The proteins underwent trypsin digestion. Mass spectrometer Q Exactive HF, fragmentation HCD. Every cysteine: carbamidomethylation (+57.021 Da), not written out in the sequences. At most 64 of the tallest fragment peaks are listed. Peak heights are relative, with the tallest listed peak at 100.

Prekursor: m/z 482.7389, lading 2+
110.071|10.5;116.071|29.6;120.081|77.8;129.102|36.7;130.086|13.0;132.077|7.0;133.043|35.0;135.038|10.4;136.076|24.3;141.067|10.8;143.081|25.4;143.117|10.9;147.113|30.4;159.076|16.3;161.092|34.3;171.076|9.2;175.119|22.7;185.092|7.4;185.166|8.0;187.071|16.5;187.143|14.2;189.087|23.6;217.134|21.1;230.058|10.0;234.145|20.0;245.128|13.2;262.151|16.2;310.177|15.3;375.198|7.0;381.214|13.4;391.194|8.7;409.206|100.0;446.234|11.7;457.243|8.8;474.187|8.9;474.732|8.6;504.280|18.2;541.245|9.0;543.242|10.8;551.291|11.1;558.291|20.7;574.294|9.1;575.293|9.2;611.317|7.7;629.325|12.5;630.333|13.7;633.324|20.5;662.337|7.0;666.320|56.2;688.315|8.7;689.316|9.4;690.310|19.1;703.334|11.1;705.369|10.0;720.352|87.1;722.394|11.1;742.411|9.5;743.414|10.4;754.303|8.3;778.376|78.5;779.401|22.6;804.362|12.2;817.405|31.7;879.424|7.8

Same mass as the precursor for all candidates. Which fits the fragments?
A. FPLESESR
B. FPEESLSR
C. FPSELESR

Which one? C, FPSELESR.

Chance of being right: 0.99
Peak assignments:
ion	m/z
imm. F	120.08
y1	175.12
a2	217.13
b2	245.13
y2	262.15
y3	391.19
y7^2	409.21
y4	504.28
b5	574.29
y5	633.32
b6	703.33
y6	720.35
y7	817.41